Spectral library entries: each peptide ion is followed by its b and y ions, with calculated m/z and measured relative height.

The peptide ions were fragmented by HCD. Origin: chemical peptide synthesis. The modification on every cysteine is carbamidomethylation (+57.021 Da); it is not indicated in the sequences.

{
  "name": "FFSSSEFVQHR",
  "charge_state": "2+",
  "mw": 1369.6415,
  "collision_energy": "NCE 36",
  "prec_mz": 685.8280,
  "mz": [175.119, 295.144, 312.178, 343.690, 382.176, 408.212, 440.236, 451.728, 495.244, 538.760, 539.305, 612.294, 686.373, 815.416, 902.448, 989.480, 1059.478, 1076.512, 1223.580],
  "intensity": [29, 29, 17, 1, 5, 1, 22, 3, 4, 5, 21, 1, 39, 21, 32, 33, 10, 100, 9],
  "assignment": ["y1", "b2", "y2", "y5 2+", "b3", "y6 2+", "y3", "y7 2+", "y8 2+", "y9 2+", "y4", "y10 2+", "y5", "y6", "y7", "y8", "b9", "y9", "y10"]
}

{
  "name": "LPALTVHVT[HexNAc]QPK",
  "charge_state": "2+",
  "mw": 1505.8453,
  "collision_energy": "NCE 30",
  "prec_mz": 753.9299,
  "mz": [147.113, 211.144, 244.166, 282.181, 372.224, 395.265, 595.381, 732.440, 831.509, 912.479],
  "intensity": [11, 41, 99, 100, 84, 25, 16, 19, 57, 25],
  "assignment": ["y1", "b2", "y2", "b3", "y3", "b4", "b6", "b7", "b8", "y6"]
}

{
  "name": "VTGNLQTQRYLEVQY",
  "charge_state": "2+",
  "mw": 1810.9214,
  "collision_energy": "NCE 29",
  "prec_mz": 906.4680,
  "mz": [182.081, 201.123, 310.140, 372.188, 409.208, 485.272, 499.773, 581.304, 613.330, 637.846, 702.367, 714.378, 751.902, 842.437, 970.499, 998.538, 1098.558, 1161.601, 1199.605, 1274.685, 1327.664, 1403.728, 1440.748, 1502.796, 1611.812, 1630.855],
  "intensity": [7, 22, 45, 12, 9, 15, 7, 16, 8, 13, 49, 3, 11, 5, 12, 11, 13, 14, 27, 41, 29, 100, 8, 78, 7, 4],
  "assignment": ["y1", "b2", "y2", "b4", "y3", "b5", "b9 2+", "b10 2+", "b6", "b11 2+", "b12 2+", "b7", "b13 2+", "b8", "y7", "b9", "y8", "b10", "y9", "b11", "y10", "b12", "y11", "b13", "y13", "b14"]
}

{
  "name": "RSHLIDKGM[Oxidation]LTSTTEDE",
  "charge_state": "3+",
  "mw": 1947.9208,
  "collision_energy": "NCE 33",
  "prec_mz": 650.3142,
  "mz": [148.060, 244.140, 247.645, 263.087, 304.187, 361.701, 381.199, 392.130, 425.748, 454.259, 493.178, 494.283, 527.777, 584.319, 607.367, 634.843, 678.359, 722.394, 728.882, 779.406, 843.928, 850.489, 901.441, 907.511, 1054.546, 1167.630],
  "intensity": [89, 8, 4, 100, 2, 3, 22, 4, 2, 3, 2, 35, 11, 15, 51, 22, 13, 46, 14, 12, 12, 9, 22, 4, 4, 2],
  "assignment": ["y1", "b2", "b4 2+", "y2", "b5 2+", "b6 2+", "b3", "y3", "b7 2+", "b8 2+", "y4", "b4", "b9 2+", "b10 2+", "b5", "b11 2+", "b12 2+", "b6", "b13 2+", "b14 2+", "b15 2+", "b7", "b16 2+", "b8", "b9", "b10"]
}

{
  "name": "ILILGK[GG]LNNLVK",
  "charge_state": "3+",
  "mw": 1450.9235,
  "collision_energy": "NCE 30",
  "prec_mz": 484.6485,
  "mz": [147.113, 227.175, 246.181, 340.259, 359.265, 471.790, 473.308, 500.301, 556.843, 587.351, 613.385, 669.927, 700.435, 942.573, 999.595, 1112.679],
  "intensity": [28, 100, 14, 14, 6, 21, 9, 37, 68, 28, 41, 14, 47, 11, 70, 23],
  "assignment": ["y1", "b2", "y2", "b3", "y3", "y7 2+", "y4", "y8 2+", "y9 2+", "y5", "y10 2+", "y11 2+", "y6", "y7", "y8", "y9"]
}

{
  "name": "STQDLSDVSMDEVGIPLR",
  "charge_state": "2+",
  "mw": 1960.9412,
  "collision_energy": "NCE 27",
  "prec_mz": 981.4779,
  "mz": [175.119, 317.146, 385.256, 432.173, 498.340, 545.257, 555.361, 632.289, 654.430, 747.316, 783.472, 846.384, 887.438, 898.499, 933.416, 1029.540, 1116.572, 1215.640, 1330.667, 1417.699, 1530.783, 1577.700, 1645.810],
  "intensity": [8, 2, 100, 25, 6, 17, 32, 8, 10, 8, 9, 18, 6, 16, 2, 22, 90, 24, 31, 57, 9, 5, 9],
  "assignment": ["y1", "b3", "y3", "b4", "y4", "b5", "y5", "b6", "y6", "b7", "y7", "b8", "y16 2+", "y8", "b9", "y9", "y10", "y11", "y12", "y13", "y14", "b15", "y15"]
}

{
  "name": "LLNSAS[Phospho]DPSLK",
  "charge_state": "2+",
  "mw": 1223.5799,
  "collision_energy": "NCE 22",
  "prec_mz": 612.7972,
  "mz": [147.113, 227.175, 260.197, 341.218, 428.250, 444.282, 499.287, 499.713, 556.255, 726.307, 781.313, 797.344, 884.376, 998.419, 1078.482, 1111.503],
  "intensity": [13, 57, 5, 21, 8, 35, 4, 55, 27, 15, 14, 11, 25, 100, 5, 5],
  "assignment": ["y1", "b2", "y2", "b3", "b4", "y4", "b5", "y9 2+", "y10 2+", "y6", "b7", "y7", "y8", "y9", "b10", "y10"]
}

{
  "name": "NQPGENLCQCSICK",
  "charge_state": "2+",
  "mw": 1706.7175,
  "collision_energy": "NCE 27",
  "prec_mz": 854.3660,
  "mz": [243.109, 307.143, 420.228, 507.260, 667.290, 733.315, 795.349, 955.379, 1068.464, 1182.506, 1311.549, 1368.570, 1465.623],
  "intensity": [16, 5, 1, 2, 3, 100, 3, 8, 3, 6, 1, 4, 36],
  "assignment": ["b2", "y2", "y3", "y4", "y5", "y12 2+", "y6", "y7", "y8", "y9", "y10", "y11", "y12"]
}

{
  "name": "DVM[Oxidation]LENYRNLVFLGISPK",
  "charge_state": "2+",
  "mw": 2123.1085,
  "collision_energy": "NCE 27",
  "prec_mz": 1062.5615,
  "mz": [147.113, 244.166, 331.198, 362.138, 444.282, 475.222, 501.303, 614.387, 632.803, 682.337, 755.872, 760.933, 761.456, 840.924, 940.982, 1005.048, 1264.599, 1363.667, 1510.736, 1623.820, 1680.841, 1793.925, 1880.958],
  "intensity": [7, 100, 94, 15, 5, 5, 41, 28, 16, 7, 18, 21, 36, 20, 7, 51, 6, 53, 23, 26, 6, 31, 45],
  "assignment": ["y1", "y2", "y3", "b3", "y4", "b4", "y5", "y6", "b10 2+", "b11 2+", "b12 2+", "y13 2+", "y7", "b14 2+", "b16 2+", "y17 2+", "b10", "b11", "b12", "b13", "b14", "b15", "b16"]
}

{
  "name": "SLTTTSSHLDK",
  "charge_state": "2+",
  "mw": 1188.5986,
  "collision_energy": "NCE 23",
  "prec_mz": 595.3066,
  "mz": [147.113, 201.123, 262.140, 302.171, 375.224, 403.219, 444.725, 495.249, 504.266, 512.283, 551.791, 591.298, 599.315, 686.347, 787.394, 815.389, 888.442, 928.473, 989.490, 1043.500],
  "intensity": [7, 44, 11, 21, 6, 2, 6, 100, 2, 5, 8, 1, 12, 25, 30, 4, 40, 6, 69, 7],
  "assignment": ["y1", "b2", "y2", "b3", "y3", "b4", "y8 2+", "y9 2+", "b5", "y4", "y10 2+", "b6", "y5", "y6", "y7", "b8", "y8", "b9", "y9", "b10"]
}